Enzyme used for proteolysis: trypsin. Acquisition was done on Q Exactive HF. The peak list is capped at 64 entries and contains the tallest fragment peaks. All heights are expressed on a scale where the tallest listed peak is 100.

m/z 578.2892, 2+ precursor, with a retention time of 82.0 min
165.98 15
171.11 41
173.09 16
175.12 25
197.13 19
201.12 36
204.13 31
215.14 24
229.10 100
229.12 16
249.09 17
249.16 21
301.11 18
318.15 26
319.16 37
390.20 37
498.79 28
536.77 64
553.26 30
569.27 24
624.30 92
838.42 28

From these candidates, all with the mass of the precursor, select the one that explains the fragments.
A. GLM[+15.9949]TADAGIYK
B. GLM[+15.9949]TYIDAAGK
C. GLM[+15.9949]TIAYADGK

Option C. How many b and y ions match? 3 for A, 4 for B and 8 for C.

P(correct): 0.99
Peak assignments: 204.13 y2+, 319.16 y3+, 390.20 y4+, 553.26 y5+, 624.30 y6+, 838.42 y8+, 171.11 b2+, 318.15 b3+, 197.13 internal TI-H2O, 215.14 internal TI, 249.09 internal M[+15.9949]T